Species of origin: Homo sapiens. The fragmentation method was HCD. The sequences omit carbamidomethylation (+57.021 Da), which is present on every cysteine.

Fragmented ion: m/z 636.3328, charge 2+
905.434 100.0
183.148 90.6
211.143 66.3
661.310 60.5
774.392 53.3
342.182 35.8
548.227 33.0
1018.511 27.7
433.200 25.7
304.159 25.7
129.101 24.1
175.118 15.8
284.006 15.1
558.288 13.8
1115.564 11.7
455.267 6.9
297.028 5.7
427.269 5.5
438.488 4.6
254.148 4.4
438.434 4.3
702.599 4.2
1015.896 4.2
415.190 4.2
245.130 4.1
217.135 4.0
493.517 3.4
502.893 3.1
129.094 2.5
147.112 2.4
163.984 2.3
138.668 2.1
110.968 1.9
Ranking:
1. GVPLMILDEER (99%)
Modifications: none
Chemical formula: C55H94N14O18S
Error: -6.3 ppm
Matched intensity: 91%
Bond coverage: 9 of 10
Annotated peaks:
905.434 → y(7)
183.148 → int PL-CO
211.143 → int PL
661.310 → y(5)
774.392 → y(6)
342.182 → int PLM
548.227 → y(4)
1018.511 → y(8)
433.200 → y(3)
304.159 → y(2)
129.101 → a(2)
175.118 → y(1)
558.288 → y(9)(2+)
1115.564 → y(9)
455.267 → int PLMI
254.148 → b(3)
415.190 → y(3)-H2O
245.130 → int LM
217.135 → int LM-CO